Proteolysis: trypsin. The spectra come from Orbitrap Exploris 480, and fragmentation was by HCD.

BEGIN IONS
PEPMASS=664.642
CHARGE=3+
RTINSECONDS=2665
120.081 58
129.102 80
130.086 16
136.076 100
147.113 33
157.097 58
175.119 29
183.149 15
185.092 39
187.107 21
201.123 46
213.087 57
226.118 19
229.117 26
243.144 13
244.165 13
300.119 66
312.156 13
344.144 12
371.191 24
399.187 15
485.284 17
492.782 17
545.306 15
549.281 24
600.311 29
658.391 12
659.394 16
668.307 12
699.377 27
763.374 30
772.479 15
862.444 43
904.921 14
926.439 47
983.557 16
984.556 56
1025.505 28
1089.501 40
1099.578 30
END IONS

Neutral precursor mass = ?
M = (m/z − 1.00728) × 3 = 1990.904 Da.

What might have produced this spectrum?
SPDVFDNKYYVDLM[Oxidation]NR [0.99]

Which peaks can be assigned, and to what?
ion	m/z
imm. F	120.08
imm. Y	136.08
a2	157.10
y1	175.12
b2	185.09
PD internal	213.09
NK internal	243.14
b3	300.12
PDV internal	312.16
a4	371.19
b4	399.19
y4-CH4SO	485.28
y4	549.28
y5-CH4SO	600.31
y6-CH4SO	699.38
y6	763.37
y7-CH4SO	862.44
y7	926.44
y8-CH4SO	1025.51
y8	1089.50
Probably co-isolated: VEDPDLLEQIR (2+), giving b2 229.12, b3 344.14, y4 545.31, y5 658.39, y8 983.56